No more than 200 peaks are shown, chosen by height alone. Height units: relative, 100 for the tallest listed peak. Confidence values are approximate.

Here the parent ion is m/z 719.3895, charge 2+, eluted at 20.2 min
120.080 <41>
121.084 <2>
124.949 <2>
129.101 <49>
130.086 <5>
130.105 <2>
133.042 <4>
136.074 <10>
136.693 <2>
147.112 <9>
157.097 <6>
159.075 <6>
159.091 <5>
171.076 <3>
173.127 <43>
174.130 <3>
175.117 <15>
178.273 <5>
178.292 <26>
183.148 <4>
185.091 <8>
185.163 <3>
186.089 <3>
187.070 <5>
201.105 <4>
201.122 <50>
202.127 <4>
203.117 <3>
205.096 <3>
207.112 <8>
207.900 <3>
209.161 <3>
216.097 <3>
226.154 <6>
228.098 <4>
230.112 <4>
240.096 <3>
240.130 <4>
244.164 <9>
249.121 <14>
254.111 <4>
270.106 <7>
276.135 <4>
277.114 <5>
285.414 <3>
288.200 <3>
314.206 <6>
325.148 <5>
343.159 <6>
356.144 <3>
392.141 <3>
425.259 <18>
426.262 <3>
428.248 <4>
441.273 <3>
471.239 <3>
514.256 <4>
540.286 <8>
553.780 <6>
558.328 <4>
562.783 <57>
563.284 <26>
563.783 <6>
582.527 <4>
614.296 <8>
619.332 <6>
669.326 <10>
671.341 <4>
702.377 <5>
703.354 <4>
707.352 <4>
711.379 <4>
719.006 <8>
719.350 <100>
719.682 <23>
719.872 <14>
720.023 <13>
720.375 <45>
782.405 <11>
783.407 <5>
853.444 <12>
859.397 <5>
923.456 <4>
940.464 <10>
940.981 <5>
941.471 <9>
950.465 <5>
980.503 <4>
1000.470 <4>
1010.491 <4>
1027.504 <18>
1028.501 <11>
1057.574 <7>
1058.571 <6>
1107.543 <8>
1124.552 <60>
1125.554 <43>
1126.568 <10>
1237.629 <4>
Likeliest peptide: SLLPSSALEDHLR
ID confidence: firm
Close rivals: none
Modifications: none | Formula: C62H104N18O21 | Calculated monoisotopic mass: 1436.7623 Da | Mass error: +1.5 ppm | Explained intensity: 46% | Bond coverage: 11 of 12 | Source protein: PWWP domain-containing DNA repair factor 3A (Pwwp3a, Q6DID5) | Position in protein: 163-175 | Observed mass: 1436.764 Da | Order not fixed by the main ion series: S1-L2
Peak labels: 157.097 (PS-CO internal), 159.075 (SA internal), 173.127 (a2), 174.130 (a2 isotope), 175.117 (y1), 185.091 (PS internal), 201.122 (b2), 202.127 (b2 isotope), 288.200 (y2), 314.206 (b3), 343.159 (PSSA internal), 425.259 (y3), 426.262 (y3 isotope), 514.256 (y9 2+), 540.286 (y4), 553.780 (y10-H2O 2+), 562.783 (y10 2+), 563.284 (y10 2+ isotope), 563.783 (y10 2+ 2nd isotope), 619.332 (y11 2+), 669.326 (y5), 782.405 (y6), 783.407 (y6 isotope), 853.444 (y7), 923.456 (y8-NH3), 940.464 (y8), 941.471 (y8 isotope), 1010.491 (y9-NH3), 1027.504 (y9), 1028.501 (y9 isotope), 1107.543 (y10-NH3), 1124.552 (y10), 1125.554 (y10 isotope), 1237.629 (y11)

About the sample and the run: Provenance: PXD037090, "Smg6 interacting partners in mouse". In terms of species, the sample is from Mus musculus. The sample: material: chromatoid body from testis; genotype: control (Smg6 floxed, Ngn3-Cre negative); extract: DDX4 immunoprecipitation (chromatoid body isolation). The proteins were cleaved with trypsin. Spectra were recorded on LTQ Orbitrap Elite using HCD fragmentation.